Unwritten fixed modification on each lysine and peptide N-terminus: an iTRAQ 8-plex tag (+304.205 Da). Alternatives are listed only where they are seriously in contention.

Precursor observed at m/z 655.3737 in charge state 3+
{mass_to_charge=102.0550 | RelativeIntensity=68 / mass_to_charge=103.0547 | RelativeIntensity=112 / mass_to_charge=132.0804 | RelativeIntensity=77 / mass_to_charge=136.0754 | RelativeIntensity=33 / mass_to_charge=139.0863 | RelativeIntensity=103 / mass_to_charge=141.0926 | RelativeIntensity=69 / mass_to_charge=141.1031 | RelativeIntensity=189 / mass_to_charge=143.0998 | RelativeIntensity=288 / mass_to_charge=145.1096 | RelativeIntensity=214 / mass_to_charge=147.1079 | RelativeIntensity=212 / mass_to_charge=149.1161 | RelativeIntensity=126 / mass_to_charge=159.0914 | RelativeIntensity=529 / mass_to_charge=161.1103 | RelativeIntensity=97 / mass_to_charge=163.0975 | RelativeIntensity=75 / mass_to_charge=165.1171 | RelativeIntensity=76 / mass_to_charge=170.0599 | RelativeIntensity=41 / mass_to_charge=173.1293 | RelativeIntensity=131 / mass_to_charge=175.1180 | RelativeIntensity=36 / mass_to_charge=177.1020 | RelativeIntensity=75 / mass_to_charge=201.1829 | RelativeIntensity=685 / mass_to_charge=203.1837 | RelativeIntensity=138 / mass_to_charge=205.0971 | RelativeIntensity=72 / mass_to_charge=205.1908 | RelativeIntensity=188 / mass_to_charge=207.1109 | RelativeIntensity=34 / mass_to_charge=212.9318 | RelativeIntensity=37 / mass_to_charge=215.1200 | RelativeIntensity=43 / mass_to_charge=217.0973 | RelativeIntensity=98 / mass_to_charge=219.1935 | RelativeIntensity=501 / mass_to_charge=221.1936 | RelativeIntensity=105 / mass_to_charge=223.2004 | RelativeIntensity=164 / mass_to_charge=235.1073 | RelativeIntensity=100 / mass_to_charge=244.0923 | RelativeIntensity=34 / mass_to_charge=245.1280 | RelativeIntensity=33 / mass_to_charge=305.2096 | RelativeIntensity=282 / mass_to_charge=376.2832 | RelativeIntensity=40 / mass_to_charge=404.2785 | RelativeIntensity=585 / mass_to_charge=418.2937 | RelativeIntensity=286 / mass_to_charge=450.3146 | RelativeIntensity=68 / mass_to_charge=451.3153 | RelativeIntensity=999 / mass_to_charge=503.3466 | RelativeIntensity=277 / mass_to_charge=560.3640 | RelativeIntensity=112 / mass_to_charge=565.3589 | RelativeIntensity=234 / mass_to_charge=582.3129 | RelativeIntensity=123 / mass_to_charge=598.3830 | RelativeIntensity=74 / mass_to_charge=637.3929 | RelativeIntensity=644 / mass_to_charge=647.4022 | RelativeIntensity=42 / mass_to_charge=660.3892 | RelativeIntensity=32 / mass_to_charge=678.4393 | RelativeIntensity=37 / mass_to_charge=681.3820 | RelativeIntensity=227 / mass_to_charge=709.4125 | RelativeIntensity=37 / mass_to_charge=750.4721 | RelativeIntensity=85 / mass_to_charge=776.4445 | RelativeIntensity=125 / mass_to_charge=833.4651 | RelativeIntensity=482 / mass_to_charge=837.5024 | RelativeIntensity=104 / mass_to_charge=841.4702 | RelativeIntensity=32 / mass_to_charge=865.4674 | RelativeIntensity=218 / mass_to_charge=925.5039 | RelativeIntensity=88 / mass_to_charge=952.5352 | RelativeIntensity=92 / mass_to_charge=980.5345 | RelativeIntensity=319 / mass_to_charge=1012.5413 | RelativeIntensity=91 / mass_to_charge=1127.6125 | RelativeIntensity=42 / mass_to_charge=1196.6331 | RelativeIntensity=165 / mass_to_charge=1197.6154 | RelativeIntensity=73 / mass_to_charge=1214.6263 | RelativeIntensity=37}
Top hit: VVGSEGFFSLWK (0.99)
Modified residues: only the fixed ones
Molecular formula: C80[13C]14H142N20[15N]2O23
Calculated monoisotopic mass: 1963.1029 Da
Precursor mass error: -1.8 ppm
Matched intensity: 50%
Bond coverage: 11 of 11
Source protein: Solute carrier family 25 member 11 (A0A3Q1EJX2)
Species: Acanthochromis polyacanthus
Annotation:
{mass_to_charge=102.0550 | RelativeIntensity=68 | ion=imm. E / mass_to_charge=103.0547 | RelativeIntensity=112 | ion=? / mass_to_charge=132.0804 | RelativeIntensity=77 | ion=? / mass_to_charge=136.0754 | RelativeIntensity=33 | ion=? / mass_to_charge=139.0863 | RelativeIntensity=103 | ion=? / mass_to_charge=141.0926 | RelativeIntensity=69 | ion=? / mass_to_charge=141.1031 | RelativeIntensity=189 | ion=? / mass_to_charge=143.0998 | RelativeIntensity=288 | ion=? / mass_to_charge=145.1096 | RelativeIntensity=214 | ion=? / mass_to_charge=147.1079 | RelativeIntensity=212 | ion=? / mass_to_charge=149.1161 | RelativeIntensity=126 | ion=? / mass_to_charge=159.0914 | RelativeIntensity=529 | ion=imm. W / mass_to_charge=161.1103 | RelativeIntensity=97 | ion=? / mass_to_charge=163.0975 | RelativeIntensity=75 | ion=? / mass_to_charge=165.1171 | RelativeIntensity=76 | ion=? / mass_to_charge=170.0599 | RelativeIntensity=41 | ion=? / mass_to_charge=173.1293 | RelativeIntensity=131 | ion=? / mass_to_charge=175.1180 | RelativeIntensity=36 | ion=? / mass_to_charge=177.1020 | RelativeIntensity=75 | ion=GF-CO internal / mass_to_charge=201.1829 | RelativeIntensity=685 | ion=? / mass_to_charge=203.1837 | RelativeIntensity=138 | ion=? / mass_to_charge=205.0971 | RelativeIntensity=72 | ion=GF internal / mass_to_charge=205.1908 | RelativeIntensity=188 | ion=? / mass_to_charge=207.1109 | RelativeIntensity=34 | ion=FS-CO internal / mass_to_charge=212.9318 | RelativeIntensity=37 | ion=? / mass_to_charge=215.1200 | RelativeIntensity=43 | ion=? / mass_to_charge=217.0973 | RelativeIntensity=98 | ion=FS-H2O internal / mass_to_charge=219.1935 | RelativeIntensity=501 | ion=? / mass_to_charge=221.1936 | RelativeIntensity=105 | ion=? / mass_to_charge=223.2004 | RelativeIntensity=164 | ion=? / mass_to_charge=235.1073 | RelativeIntensity=100 | ion=FS internal / mass_to_charge=244.0923 | RelativeIntensity=34 | ion=? / mass_to_charge=245.1280 | RelativeIntensity=33 | ion=? / mass_to_charge=305.2096 | RelativeIntensity=282 | ion=intact tag / mass_to_charge=376.2832 | RelativeIntensity=40 | ion=a1+ / mass_to_charge=404.2785 | RelativeIntensity=585 | ion=b1+ / mass_to_charge=418.2937 | RelativeIntensity=286 | ion=? / mass_to_charge=450.3146 | RelativeIntensity=68 | ion=? / mass_to_charge=451.3153 | RelativeIntensity=999 | ion=y1+ / mass_to_charge=503.3466 | RelativeIntensity=277 | ion=b2+ / mass_to_charge=560.3640 | RelativeIntensity=112 | ion=b3+ / mass_to_charge=565.3589 | RelativeIntensity=234 | ion=? / mass_to_charge=582.3129 | RelativeIntensity=123 | ion=? / mass_to_charge=598.3830 | RelativeIntensity=74 | ion=? / mass_to_charge=637.3929 | RelativeIntensity=644 | ion=y2+ / mass_to_charge=647.4022 | RelativeIntensity=42 | ion=b4+ / mass_to_charge=660.3892 | RelativeIntensity=32 | ion=? / mass_to_charge=678.4393 | RelativeIntensity=37 | ion=? / mass_to_charge=681.3820 | RelativeIntensity=227 | ion=? / mass_to_charge=709.4125 | RelativeIntensity=37 | ion=? / mass_to_charge=750.4721 | RelativeIntensity=85 | ion=y3+ / mass_to_charge=776.4445 | RelativeIntensity=125 | ion=b5+ / mass_to_charge=833.4651 | RelativeIntensity=482 | ion=b6+ / mass_to_charge=837.5024 | RelativeIntensity=104 | ion=y4+ / mass_to_charge=841.4702 | RelativeIntensity=32 | ion=? / mass_to_charge=865.4674 | RelativeIntensity=218 | ion=? / mass_to_charge=925.5039 | RelativeIntensity=88 | ion=? / mass_to_charge=952.5352 | RelativeIntensity=92 | ion=a7+ / mass_to_charge=980.5345 | RelativeIntensity=319 | ion=b7+ / mass_to_charge=1012.5413 | RelativeIntensity=91 | ion=? / mass_to_charge=1127.6125 | RelativeIntensity=42 | ion=b8+ / mass_to_charge=1196.6331 | RelativeIntensity=165 | ion=b9-H2O+ / mass_to_charge=1197.6154 | RelativeIntensity=73 | ion=? / mass_to_charge=1214.6263 | RelativeIntensity=37 | ion=b9+}

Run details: Organism: Acanthochromis polyacanthus. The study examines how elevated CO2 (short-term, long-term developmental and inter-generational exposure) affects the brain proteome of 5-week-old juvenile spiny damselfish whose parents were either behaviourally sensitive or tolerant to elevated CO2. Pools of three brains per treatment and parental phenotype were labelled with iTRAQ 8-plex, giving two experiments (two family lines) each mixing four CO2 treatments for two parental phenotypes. Recorded for this sample: material: whole brain; time: juvenile, 5 weeks old; extract: protein, tryptic peptides, SCX fractionated; mixed channels: control and elevated CO2 (short-term, long-term, inter-generational) for sensitive and tolerant parental phenotypes. Enzyme: trypsin. The instrument in this experiment was Q Exactive HF.